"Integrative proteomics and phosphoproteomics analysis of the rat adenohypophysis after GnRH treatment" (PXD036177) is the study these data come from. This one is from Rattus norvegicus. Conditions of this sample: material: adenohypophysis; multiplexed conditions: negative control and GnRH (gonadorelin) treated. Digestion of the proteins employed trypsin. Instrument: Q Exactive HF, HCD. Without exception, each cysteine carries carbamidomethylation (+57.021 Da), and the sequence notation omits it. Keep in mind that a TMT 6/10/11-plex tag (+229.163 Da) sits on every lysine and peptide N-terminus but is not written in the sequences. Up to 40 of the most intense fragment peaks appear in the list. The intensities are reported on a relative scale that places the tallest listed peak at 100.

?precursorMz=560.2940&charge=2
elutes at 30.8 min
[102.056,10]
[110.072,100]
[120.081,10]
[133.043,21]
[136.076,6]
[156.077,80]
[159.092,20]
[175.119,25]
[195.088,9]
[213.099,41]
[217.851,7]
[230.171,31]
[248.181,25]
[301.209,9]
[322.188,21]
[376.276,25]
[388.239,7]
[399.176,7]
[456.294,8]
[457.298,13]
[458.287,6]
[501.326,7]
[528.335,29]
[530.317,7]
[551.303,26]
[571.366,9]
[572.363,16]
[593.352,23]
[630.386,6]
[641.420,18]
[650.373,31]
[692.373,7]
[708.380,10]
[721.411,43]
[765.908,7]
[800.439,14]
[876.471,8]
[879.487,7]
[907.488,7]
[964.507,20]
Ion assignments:
y1: 156.077
y2: 213.099
y3: 399.176
b1: 301.209
b2: 388.239
b3: 551.303
b4: 650.373
b5: 721.411
b6: 907.488
b7: 964.507
y2-H2O: 195.088
imm(H): 110.072
imm(Y): 136.076
imm(W): 159.092
tag ion: 230.171
Possible sequences:
- ASYVAWGH 0.99
Calculated mass: 1118.5712 Da; Matched intensity: 56%; Cleavages seen: 7 of 7; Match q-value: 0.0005; Source protein: Omega-amidase NIT2 (Nit2, Q497B0); Protein positions: 214-221; Taxon: Rattus norvegicus; Observed mass: 1118.573 Da